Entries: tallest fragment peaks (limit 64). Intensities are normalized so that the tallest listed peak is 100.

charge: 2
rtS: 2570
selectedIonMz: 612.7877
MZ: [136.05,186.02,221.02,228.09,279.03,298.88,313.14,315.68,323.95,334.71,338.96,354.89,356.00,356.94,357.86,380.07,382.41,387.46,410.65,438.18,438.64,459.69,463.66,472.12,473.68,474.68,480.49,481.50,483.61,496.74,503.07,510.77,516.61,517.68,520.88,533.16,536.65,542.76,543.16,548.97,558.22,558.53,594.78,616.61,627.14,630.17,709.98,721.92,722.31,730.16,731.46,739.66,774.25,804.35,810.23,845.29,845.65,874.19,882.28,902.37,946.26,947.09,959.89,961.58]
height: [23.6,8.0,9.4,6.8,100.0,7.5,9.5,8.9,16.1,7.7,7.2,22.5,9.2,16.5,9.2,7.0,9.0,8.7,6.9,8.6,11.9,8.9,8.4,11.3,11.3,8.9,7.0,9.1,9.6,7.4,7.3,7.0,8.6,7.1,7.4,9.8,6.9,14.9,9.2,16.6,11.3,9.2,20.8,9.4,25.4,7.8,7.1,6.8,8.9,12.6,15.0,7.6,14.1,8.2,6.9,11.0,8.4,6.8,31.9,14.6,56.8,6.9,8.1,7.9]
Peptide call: ARVANDM[+15.9949]ATPY - 95%
Calculated monoisotopic mass: 1223.5605 Da; Explained intensity: 31%; Cleavages seen: 5 of 10; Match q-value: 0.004; Protein: Glycine zipper 2TM domain-containing protein (H16_A0946, Q0KD30); Protein's organism: Cupriavidus necator; Precursor neutral mass: 1223.561 Da
What each peak is:
279.03	y2
228.09	b2
627.14	b6
774.25	b7
845.29	b8
946.26	b9
810.23	y7-17
136.05	Imm-Y
947.09	b9 isotope

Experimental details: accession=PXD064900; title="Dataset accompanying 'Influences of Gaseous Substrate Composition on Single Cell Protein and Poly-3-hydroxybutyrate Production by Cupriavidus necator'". The sample under study is from Cupriavidus necator H16. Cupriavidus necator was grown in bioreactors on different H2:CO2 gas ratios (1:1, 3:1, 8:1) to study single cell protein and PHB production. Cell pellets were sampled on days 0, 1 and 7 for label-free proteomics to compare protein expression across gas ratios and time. Sample conditions: strain: H16 (ATCC 17699); material: cell pellet; medium: defined minimal medium DSM 55 modified. Digested with trypsin. Which instrument? Orbitrap Fusion Lumos. Expect fragment mass errors of up to 0.5 m/z.